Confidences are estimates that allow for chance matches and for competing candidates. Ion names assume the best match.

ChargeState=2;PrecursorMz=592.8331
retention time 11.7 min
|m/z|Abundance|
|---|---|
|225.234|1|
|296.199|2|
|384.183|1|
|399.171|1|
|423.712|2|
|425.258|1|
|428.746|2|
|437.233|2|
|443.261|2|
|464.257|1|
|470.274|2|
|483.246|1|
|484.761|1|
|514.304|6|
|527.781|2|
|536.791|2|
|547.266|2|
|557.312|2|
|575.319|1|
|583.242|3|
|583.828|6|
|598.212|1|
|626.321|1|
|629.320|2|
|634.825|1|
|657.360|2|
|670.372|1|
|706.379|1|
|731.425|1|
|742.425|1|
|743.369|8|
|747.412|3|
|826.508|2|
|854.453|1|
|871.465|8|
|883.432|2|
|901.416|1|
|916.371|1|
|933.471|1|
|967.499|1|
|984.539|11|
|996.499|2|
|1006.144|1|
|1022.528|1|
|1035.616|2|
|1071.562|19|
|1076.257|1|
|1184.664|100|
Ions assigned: 296.199 (b3-H2O); 443.261 (y4); 514.304 (y5); 527.781 (y10-NH3²⁺); 583.828 (precursor-H2O²⁺); 629.320 (y6); 743.369 (y7); 854.453 (y8-NH3); 871.465 (y8); 984.539 (y9); 1071.562 (y10); 1184.664 (precursor)
Peptide: LSLKNDAPQAK [very strong, 99%]
Elemental formula: C51H89N15O17; Theoretical neutral mass: 1183.6561 Da; Backbone bonds with an ion: 7 of 10; Protein: Zinc finger CCHC domain-containing protein 9 (ZCCHC9, Q8N567); Location: 47-57; Taxon: Homo sapiens; Order not fixed by the main ion series: P8-K11

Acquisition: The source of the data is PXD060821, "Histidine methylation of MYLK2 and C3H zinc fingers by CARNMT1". Organisms in this study: Caenorhabditis elegans and Homo sapiens. The study characterises CARNMT1 as a protein histidine methyltransferase and identifies its cellular substrates. Extracts, subcellular fractions and GFP-Trap purified RNF113A-GFP from wild-type and CARNMT1 knockout HEK293-derived Flp-In T-REx cells were analysed by protein mass spectrometry to find histidine methylation present in wild type but missing in knockout cells. Conditions of this sample: strain: Flp-In T-REx 293 (HEK293-derived). Enzymatic digestion was performed using trypsin. Spectrometer: timsTOF Pro.